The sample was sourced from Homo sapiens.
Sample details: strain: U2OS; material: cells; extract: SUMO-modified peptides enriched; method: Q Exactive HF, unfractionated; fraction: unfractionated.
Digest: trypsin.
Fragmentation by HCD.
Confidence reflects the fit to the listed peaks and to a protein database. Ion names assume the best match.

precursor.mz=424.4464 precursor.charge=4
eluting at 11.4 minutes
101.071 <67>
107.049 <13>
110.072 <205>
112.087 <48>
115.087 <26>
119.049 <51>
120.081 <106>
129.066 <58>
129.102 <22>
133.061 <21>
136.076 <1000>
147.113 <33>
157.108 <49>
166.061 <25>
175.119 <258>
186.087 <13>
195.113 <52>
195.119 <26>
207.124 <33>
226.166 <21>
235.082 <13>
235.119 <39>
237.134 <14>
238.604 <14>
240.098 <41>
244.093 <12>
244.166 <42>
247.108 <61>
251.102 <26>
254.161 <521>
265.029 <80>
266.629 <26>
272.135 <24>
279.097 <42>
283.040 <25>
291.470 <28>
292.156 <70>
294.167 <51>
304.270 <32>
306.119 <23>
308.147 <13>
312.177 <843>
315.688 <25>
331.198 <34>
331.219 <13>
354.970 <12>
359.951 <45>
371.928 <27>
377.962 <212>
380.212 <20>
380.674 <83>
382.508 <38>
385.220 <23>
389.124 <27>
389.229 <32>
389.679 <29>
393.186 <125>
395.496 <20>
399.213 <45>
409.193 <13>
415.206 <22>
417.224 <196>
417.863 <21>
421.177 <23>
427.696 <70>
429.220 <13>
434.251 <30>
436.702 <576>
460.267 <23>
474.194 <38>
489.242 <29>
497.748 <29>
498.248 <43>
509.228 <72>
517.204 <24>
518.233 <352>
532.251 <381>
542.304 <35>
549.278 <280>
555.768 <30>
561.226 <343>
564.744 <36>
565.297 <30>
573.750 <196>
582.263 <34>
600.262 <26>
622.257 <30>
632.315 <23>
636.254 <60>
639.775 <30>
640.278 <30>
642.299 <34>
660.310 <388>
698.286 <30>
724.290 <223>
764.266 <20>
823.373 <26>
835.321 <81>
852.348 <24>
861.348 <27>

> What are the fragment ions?
mz,ion
136.076,Y immonium
312.177,y2
436.702,y7++
254.161,b2
660.310,b5
532.251,b4
518.233,y8++
175.119,y1
110.072,H immonium
573.750,y9-NH3++
417.224,b3
393.186,y6++
509.228,y8-H2O++
427.696,y7-H2O++
292.156,y4++
101.071,Q immonium
294.167,y2-H2O
157.108,y1-H2O
112.087,R-NH3 immonium
399.213,b3-H2O
279.097,int YD
474.194,int SDRD
642.299,b5-H2O
582.263,y9++
389.229,a3
640.278,y10++ isotope
565.297,y4-H2O
639.775,y10++
291.470,y7+++
266.629,b4++
823.373,b6
251.102,int YS
272.135,int DR
632.315,a5
226.166,a2
237.134,b2-NH3
409.193,y3-H2O
244.093,int DQ

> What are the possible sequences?
RPYDQYSSDRDHR
Probability: 0.99

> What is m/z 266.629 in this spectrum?
m/z 266.629 corresponds to b4++, i.e. the first 4 residues (RPYD), charge 2+.